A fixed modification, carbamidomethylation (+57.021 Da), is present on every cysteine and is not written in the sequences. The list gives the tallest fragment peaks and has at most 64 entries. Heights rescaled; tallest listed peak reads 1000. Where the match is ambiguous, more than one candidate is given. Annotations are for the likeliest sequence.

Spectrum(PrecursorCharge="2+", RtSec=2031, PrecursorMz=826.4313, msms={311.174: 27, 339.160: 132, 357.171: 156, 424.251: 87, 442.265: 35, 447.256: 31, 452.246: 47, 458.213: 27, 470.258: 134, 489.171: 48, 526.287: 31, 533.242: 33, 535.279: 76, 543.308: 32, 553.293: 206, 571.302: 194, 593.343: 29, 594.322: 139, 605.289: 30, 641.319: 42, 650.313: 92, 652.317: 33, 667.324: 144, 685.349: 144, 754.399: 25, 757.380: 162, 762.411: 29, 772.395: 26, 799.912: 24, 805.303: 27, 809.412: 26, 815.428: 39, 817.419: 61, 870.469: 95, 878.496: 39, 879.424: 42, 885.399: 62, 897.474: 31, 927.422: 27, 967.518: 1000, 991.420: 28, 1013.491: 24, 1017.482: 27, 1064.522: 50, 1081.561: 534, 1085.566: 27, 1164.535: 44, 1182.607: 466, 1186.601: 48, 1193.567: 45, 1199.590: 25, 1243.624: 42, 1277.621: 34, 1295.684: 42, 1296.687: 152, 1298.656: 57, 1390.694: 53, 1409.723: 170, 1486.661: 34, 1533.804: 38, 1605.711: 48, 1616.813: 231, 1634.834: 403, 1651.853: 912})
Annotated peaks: 447.256: y4, 594.322: y5 +F, 757.380: y6 +Y, 870.469: y7 +I, 967.518: y8 +P, 1081.561: y9 +N, 1182.607: y10 +T, 1295.684: y11 +L, 1409.723: y12 +N, 357.171: b3 +ELN, 470.258: b4 +L, 571.302: b5 +T, 685.349: b6 +N, 1064.522: y9-NH3, 339.160: b3-H2O, 452.246: b4-H2O, 553.293: b5-H2O, 667.324: b6-H2O, 442.265: a4, 543.308: a5, 817.419: p-H2O²⁺, 1651.853: p
Assignment: ELNLTNPIYFQTAK - almost certain
Modified residues: none | Chemical formula: C76H118N18O23 | Calculated monoisotopic mass: 1650.8617 Da | Error: -8.3 ppm | Matched intensity: 68% | Cleavages seen: 9 of 13 | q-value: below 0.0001 | Taxon: Periconia digitata | Observed mass: 1650.848 Da | Order not shown by the fragments: E1-L2, Q11-K14

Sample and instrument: Sample species: Periconia digitata. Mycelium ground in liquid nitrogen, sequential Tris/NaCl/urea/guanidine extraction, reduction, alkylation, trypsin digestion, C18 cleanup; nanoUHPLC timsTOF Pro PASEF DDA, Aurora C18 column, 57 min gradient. Sample conditions: strain: Y3 (CNCM I-4278); material: mycelium. The enzyme used for digestion was trypsin. Source instrument: timsTOF Pro.